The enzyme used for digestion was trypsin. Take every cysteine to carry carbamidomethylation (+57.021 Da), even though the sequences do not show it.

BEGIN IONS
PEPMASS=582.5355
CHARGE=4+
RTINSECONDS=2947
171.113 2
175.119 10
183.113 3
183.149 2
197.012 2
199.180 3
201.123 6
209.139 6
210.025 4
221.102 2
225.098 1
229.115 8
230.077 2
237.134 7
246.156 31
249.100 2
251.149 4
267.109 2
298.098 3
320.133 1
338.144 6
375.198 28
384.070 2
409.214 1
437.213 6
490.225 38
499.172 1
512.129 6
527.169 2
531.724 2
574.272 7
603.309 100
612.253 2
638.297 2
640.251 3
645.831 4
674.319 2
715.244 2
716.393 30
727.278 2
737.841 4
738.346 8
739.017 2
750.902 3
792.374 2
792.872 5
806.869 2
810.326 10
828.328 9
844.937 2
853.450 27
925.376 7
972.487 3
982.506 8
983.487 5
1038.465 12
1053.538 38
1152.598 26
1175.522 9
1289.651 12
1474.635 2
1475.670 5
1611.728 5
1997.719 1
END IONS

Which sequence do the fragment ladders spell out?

Precursor m/z 582.5355, charge 4+, neutral mass 2326.113 Da.

Starting from water plus a proton (19.018), the y series reads from the C-terminus:
y1 175.119: +156.101 = R
y2 246.156: +71.037 = A
y3 375.198: +129.042 = E
y4 490.225: +115.027 = D
y5 603.309: +113.084 = L/I
y6 716.393: +113.084 = L/I
y7 853.450: +137.057 = H
y8 982.506: +129.056 = E
y9 1053.538: +71.032 = A
y10 1152.598: +99.060 = V
y11 1289.651: +137.053 = H
Difference between MH+ and the last y ion: 1037.47 = a gap (residues unknown)

b ions read from the N-terminal end; the starting point is a proton (1.007):
b2 229.115: +228.108 = perhaps D + L/I, or E + V, or M + P (order unknown)
b? 640.251: +411.136 = a gap (residues unknown)
b? 727.278: +87.027 = S
b? 828.328: +101.050 = T
b? 925.376: +97.048 = P
b? 1038.465: +113.089 = L/I
b? 1175.522: +137.057 = H
b? 1611.728: +436.206 = a gap (residues unknown)

Combined: <gap 228.108><gap 411.136>STPLHVAEHLLDEAR. These steps give only the mass of each gap. L = Leu or Ile.

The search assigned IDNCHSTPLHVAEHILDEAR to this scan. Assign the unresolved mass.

228.108 = ID (calculated 228.111)
411.136 = NC(+57.02)H (calculated 411.132)
Calculated mass 2326.112 Da; observed 2326.113 Da.

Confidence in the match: high, 99%
Peak labels:
171.113	internal-VA
175.119	y1
201.123	a2
209.139	internal-HV-CO
225.098	internal-HS
229.115	b2
230.077	internal-DN
237.134	internal-HV
246.156	y2
249.100	internal-EH-H2O
251.149	internal-LH
267.109	internal-EH
298.098	internal-CH
320.133	internal-AEH-H2O
338.144	internal-AEH
375.198	y3
437.213	internal-HVAE
490.225	y4
499.172	internal-NCHS
527.169	internal-DNCH
603.309	y5
612.253	a5
640.251	b5
716.393	y6
727.278	b6
737.841	b13++
810.326	b7-H2O
828.328	b7
853.450	y7
925.376	b8
982.506	y8
1038.465	b9
1053.538	y9
1152.598	y10
1175.522	b10
1289.651	y11
1611.728	b14